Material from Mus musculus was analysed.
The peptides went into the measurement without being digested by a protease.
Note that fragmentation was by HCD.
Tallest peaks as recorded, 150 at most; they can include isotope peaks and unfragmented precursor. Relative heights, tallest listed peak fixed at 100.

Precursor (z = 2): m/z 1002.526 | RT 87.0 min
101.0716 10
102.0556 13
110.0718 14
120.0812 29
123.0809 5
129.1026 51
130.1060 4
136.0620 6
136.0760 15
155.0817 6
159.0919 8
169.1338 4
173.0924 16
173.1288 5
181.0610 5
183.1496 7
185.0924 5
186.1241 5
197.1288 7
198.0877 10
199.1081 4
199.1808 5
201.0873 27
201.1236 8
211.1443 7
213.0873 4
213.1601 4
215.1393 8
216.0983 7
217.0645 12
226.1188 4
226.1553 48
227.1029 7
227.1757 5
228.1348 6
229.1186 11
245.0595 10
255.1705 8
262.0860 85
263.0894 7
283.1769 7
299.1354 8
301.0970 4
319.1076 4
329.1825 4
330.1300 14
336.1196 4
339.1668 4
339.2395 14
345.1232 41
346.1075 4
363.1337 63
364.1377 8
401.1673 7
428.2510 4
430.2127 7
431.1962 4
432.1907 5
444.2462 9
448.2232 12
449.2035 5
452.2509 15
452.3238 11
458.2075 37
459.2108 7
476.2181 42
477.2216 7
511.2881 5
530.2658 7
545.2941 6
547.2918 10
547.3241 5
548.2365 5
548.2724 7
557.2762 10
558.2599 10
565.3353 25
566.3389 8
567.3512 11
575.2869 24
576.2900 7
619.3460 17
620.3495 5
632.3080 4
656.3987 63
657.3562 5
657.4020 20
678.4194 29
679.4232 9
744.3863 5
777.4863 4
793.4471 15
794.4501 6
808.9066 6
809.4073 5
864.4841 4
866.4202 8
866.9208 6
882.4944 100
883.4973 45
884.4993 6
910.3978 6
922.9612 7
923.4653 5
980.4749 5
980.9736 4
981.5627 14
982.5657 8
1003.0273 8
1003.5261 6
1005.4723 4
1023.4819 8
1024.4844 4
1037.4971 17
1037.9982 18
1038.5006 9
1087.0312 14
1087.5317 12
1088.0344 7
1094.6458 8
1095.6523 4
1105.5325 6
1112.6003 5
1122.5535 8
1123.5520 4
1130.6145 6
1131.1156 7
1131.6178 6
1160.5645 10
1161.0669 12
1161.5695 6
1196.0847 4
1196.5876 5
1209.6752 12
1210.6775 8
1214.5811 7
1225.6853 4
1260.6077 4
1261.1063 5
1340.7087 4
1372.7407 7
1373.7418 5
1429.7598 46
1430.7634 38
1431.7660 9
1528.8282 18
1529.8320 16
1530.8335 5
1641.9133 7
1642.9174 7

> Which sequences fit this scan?
M(+15.99)NTLVGYDLVPEPKIIDA - 0.99

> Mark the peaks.
- 102.0556: immonium E
- 136.0760: immonium Y
- 169.1338: internal VP-CO
- 197.1288: internal VP
- 198.0877: b2-CH4SO
- 199.1081: internal PE-CO
- 199.1808: internal II-CO
- 201.1236: internal DL-CO
- 213.1601: internal LV
- 215.1393: internal TL
- 216.0983: internal NT
- 226.1553: internal PK
- 227.1029: internal PE
- 227.1757: internal II
- 229.1186: internal DL
- 245.0595: b2-NH3
- 262.0860: b2
- 263.0894: b2 13C
- 299.1354: b3-CH4SO
- 329.1825: internal NTL
- 336.1196: internal GYD
- 339.2395: internal PKI
- 345.1232: b3-H2O
- 346.1075: b3-NH3
- 363.1337: b3
- 364.1377: b3 13C
- 428.2510: internal NTLV
- 448.2232: a4
- 449.2035: internal GYDL
- 452.2509: internal PEPK
- 452.3238: internal PKII
- 458.2075: b4-H2O
- 459.2108: b4-H2O 13C
- 476.2181: b4
- 477.2216: b4 13C
- 511.2881: b5-CH4SO
- 547.2918: a5
- 557.2762: b5-H2O
- 558.2599: b5-NH3
- 565.3353: internal PEPKI
- 566.3389: internal PEPKI 13C
- 567.3512: internal PKIID
- 575.2869: b5
- 576.2900: b5 13C
- 632.3080: b6
- 656.3987: y6
- 657.4020: y6 13C
- 678.4194: internal PEPKII
- 679.4232: internal PEPKII 13C
- 864.4841: y8-H2O
- 882.4944: y8
- 883.4973: y8 13C
- 884.4993: y8 13C2
- 910.3978: b8
- 981.5627: y9
- 982.5657: y9 13C
- 1005.4723: b9-H2O
- 1023.4819: b9
- 1024.4844: b9 13C
- 1094.6458: y10
- 1095.6523: y10 13C
- 1105.5325: b10-NH3
- 1122.5535: b10
- 1123.5520: b10 13C
- 1209.6752: y11
- 1210.6775: y11 13C
- 1372.7407: y12
- 1373.7418: y12 13C
- 1429.7598: y13
- 1430.7634: y13 13C
- 1431.7660: y13 13C2
- 1528.8282: y14
- 1529.8320: y14 13C
- 1530.8335: y14 13C2
- 1641.9133: y15
- 1642.9174: y15 13C

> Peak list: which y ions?
y6, y8, y9, y10, y11, y12, y13, y14 and y15.

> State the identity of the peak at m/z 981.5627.
m/z 981.5627 is assigned as y9, that is, the last 9 residues (VPEPKIIDA), charge 1+.